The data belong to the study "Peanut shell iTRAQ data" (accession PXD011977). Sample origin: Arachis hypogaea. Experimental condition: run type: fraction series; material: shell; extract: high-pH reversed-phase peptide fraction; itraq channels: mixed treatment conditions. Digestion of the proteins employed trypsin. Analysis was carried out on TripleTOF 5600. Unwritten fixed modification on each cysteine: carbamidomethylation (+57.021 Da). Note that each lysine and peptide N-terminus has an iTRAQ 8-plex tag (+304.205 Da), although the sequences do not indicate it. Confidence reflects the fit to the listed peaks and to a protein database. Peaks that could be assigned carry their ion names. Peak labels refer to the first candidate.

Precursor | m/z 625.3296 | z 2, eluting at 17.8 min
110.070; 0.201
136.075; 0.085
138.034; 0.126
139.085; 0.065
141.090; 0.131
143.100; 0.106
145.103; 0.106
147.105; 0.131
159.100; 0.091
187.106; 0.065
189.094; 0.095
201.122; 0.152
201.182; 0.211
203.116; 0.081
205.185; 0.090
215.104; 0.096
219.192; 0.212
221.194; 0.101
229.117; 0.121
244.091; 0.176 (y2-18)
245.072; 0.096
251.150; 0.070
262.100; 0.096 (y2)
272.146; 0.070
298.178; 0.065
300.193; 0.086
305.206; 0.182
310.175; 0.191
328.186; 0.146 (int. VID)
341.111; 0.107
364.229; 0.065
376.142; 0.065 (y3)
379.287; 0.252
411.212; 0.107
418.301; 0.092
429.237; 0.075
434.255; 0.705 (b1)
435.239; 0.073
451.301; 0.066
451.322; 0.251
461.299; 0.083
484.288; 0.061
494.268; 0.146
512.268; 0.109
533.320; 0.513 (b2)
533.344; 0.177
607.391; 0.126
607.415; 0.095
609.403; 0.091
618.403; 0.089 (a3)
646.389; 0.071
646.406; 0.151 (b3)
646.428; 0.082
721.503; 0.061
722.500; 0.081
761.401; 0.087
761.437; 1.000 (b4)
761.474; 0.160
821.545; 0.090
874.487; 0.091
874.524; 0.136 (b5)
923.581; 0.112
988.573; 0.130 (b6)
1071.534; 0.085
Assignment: EVIDINQD (confident, 98%)
Modifications: only the fixed ones; Calculated monoisotopic mass: 1248.6505 Da; Explained intensity: 35%; Bonds covered: 6 of 7; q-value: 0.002; Observed mass: 1248.645 Da; Peptide ends: one end was not made by the enzyme